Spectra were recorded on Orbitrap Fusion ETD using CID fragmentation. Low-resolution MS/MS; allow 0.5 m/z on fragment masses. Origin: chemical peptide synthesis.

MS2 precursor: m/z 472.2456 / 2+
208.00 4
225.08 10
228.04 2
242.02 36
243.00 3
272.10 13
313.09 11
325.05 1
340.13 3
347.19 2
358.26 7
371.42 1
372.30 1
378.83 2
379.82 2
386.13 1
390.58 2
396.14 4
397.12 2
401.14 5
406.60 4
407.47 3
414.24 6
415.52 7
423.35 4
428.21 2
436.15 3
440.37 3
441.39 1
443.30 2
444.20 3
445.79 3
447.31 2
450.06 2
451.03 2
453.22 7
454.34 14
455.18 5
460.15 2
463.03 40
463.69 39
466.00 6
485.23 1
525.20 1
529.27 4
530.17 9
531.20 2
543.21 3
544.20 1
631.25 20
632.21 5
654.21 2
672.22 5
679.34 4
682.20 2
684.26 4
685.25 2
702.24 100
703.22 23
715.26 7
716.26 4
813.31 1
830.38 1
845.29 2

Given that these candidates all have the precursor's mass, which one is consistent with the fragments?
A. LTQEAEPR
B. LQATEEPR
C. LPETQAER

Final answer: B, LQATEEPR. Compare the matched b and y ions: 6 for A, 12 for B and 4 for C.

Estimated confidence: very strong, 99%
Annotated peaks: 225.08 (b2-NH3); 242.02 (b2); 272.10 (y2); 313.09 (b3); 396.14 (b4-H2O); 401.14 (y3); 414.24 (b4); 463.03 (precursor-H2O(2+)); 530.17 (y4); 531.20 (y4 iso1); 543.21 (b5); 544.20 (b5 iso1); 631.25 (y5); 632.21 (y5 iso1); 654.21 (b6-H2O); 672.22 (b6); 684.26 (y6-H2O); 702.24 (y6); 703.22 (y6 iso1)